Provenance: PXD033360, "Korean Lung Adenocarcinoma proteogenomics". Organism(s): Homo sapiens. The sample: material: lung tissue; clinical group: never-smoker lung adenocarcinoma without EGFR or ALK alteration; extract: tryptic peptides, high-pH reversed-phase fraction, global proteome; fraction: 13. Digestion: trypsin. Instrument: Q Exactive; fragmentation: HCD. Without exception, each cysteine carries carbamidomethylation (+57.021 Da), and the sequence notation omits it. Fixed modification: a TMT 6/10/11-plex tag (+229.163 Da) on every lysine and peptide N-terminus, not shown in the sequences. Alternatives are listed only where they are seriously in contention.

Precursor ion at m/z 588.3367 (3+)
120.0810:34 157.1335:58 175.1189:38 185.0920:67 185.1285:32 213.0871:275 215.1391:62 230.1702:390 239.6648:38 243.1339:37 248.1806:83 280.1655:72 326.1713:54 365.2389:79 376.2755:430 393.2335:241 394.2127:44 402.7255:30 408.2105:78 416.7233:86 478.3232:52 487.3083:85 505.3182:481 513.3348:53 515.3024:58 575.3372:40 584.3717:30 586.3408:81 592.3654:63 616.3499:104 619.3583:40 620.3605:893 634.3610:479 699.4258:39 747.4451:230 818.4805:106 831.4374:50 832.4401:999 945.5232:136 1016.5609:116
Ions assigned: {"internal-LA-CO": 157.1335, "internal-PD-CO": 185.0920, "internal-LA": 185.1285, "internal-PD": 213.0871, "internal-LE-CO": 215.1391, "intact tag": 230.1702, "internal-LE": 243.1339, "internal-PDL": 326.1713, "a(1)": 365.2389, "y(1)": 376.2755, "b(1)": 393.2335, "a(2)": 478.3232, "y(2)-H2O": 487.3083, "y(2)": 505.3182, "a(3)": 592.3654, "y(3)-H2O": 616.3499, "b(3)": 620.3605, "y(3)": 634.3610, "y(4)": 747.4451, "y(5)": 818.4805, "b(5)": 832.4401, "b(6)": 945.5232, "b(7)": 1016.5609}
Best hit: YINPDLALEEK [99%]
Elemental formula: C75[13C]8H133N15[15N]2O24 | Precursor error: -2.0 ppm | Taxon: Homo sapiens | Observed mass: 1761.988 Da | Cleavage: one end was not made by the enzyme | Residues whose order the peaks leave open: I2-N3, P4-D5